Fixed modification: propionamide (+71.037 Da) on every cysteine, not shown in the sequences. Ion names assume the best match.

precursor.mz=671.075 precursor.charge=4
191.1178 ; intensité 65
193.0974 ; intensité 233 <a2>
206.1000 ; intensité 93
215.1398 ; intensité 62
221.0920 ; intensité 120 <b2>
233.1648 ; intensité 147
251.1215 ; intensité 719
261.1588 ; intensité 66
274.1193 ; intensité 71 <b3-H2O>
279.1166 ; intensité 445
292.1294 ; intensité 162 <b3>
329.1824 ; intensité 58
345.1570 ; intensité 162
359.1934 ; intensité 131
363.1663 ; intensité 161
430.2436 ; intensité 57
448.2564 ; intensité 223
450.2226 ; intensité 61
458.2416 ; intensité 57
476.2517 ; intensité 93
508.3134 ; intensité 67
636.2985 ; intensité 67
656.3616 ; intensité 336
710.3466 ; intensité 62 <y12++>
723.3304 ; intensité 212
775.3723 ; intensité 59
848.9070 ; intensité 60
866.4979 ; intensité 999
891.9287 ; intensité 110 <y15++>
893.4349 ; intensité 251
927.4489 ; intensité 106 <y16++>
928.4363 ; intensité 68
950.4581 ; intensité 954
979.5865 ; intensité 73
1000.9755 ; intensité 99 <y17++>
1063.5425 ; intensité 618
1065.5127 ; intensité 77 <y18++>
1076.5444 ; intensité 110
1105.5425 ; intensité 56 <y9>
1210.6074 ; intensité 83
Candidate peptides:
#1 GYAFIEFASFEDAKEALNSCNKR (90%)
Modifications: only the fixed ones
Chemical formula: C119H177N31O38S
Calculated monoisotopic mass: 2680.2592 Da
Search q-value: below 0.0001
Protein match: Nucleolin (NCL, P19338)
Residues: 524-546
Species: Homo sapiens
Order not shown by the fragments: G1-Y2, F4-I5, S9-E11, D12-K14, E15-R23

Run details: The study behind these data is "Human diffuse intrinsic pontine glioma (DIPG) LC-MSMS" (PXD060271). The sample was taken from Homo sapiens. Proteolysis was carried out with trypsin. MS2 spectra: HCD, acquired on Q Exactive HF.